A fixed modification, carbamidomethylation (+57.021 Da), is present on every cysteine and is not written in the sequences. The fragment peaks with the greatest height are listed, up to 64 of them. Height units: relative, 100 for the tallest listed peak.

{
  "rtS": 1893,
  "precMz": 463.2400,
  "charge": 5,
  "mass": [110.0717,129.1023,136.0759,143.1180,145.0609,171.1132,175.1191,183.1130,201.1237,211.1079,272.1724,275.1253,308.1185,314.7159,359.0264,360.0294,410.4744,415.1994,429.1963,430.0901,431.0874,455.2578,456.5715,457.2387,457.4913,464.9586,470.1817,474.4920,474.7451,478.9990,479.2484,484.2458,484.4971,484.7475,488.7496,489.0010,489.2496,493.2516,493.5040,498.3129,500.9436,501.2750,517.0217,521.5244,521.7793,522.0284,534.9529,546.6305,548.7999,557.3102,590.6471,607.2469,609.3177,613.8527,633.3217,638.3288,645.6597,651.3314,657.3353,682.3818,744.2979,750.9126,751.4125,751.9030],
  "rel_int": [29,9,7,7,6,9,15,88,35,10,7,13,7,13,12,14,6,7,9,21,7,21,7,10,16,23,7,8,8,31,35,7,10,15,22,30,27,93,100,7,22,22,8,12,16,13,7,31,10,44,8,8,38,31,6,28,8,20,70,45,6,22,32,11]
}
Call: EVLGSGMHHHLQNNELLRDI
Estimated confidence: 0.60
Precursor neutral mass: 2311.164 Da
Peak annotations:
H immonium 110.0717
a2 201.1237
b2-H2O 211.1079
y4-H2O 498.3129
y12³⁺ 501.2750
y9-H2O²⁺ 548.7999

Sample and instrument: The sample was sourced from Homo sapiens. Peptides were fragmented with HCD.